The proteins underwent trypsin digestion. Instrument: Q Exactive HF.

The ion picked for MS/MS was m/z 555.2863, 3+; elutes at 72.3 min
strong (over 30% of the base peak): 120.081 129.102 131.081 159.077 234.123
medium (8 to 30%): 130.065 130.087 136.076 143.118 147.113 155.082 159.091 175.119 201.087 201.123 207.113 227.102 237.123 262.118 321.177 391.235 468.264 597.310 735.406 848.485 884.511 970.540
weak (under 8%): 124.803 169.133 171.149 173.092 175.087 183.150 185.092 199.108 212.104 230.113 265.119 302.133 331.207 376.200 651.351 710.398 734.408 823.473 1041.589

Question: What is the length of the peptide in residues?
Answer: The peptide has 15 residues.

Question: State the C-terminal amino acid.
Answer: Arginine, written R.

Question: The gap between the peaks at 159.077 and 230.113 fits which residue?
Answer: Difference 71.036, in line with alanine (A) (residue mass 71.037).

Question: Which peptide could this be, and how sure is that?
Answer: SAAETYAFLLEHGVR 99%

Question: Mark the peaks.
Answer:
ion	m/z
y1	175.119
y3	331.207
y4	468.264
y5	597.310
y6	710.398
y7	823.473
y8	970.540
y9	1041.589
b2	159.077
b3	230.113
b3-H2O	212.104
a2	131.081
internal AE-CO	173.092
internal AE	201.087
internal TY-CO	237.123
internal TY	265.119
internal AET	302.133
immonium F	120.081
immonium Y	136.076

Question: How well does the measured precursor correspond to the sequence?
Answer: A theoretical m/z of 555.2861 puts the error at +0.3 ppm.

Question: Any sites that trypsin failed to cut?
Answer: None present.

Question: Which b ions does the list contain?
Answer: b2 and b3.